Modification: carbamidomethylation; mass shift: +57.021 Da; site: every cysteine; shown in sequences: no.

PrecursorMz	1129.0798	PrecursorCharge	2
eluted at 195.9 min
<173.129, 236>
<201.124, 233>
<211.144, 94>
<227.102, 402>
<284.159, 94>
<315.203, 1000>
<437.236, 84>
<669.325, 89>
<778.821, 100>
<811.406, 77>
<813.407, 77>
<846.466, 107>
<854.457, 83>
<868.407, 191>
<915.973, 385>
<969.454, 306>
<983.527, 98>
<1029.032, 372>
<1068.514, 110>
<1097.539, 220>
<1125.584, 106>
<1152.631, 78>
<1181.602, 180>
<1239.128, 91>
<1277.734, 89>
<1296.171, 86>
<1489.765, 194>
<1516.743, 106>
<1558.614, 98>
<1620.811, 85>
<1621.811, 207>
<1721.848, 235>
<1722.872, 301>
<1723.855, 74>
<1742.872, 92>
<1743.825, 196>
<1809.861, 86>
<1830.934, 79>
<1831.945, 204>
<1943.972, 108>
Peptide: SLPEPLMTYELHGDFIVPAK - 0.90
Molecular formula: C105H161N23O30S
Error: -2.2 ppm
Cleavages seen: 7 of 19
Taxon: Homo sapiens
Neutral mass: 2256.145 Da
Peak labels: 315.20: y_3, 846.47: y_8, 983.53: y_9, 1489.77: y_13, 1620.81: y_14, 1830.93: y_16, 915.97: y_16^2, 1029.03: y_18^2, 201.12: b_2, 173.13: a_2, 437.24: internal-LPEP, 669.33: internal-PEPLMT

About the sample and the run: The material is from Homo sapiens. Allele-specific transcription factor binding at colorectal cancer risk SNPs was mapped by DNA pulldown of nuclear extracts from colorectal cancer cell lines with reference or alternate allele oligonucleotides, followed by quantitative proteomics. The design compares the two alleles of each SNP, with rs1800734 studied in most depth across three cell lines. Sample details: strain: LoVo. Digestion: trypsin. Fragmentation type: HCD.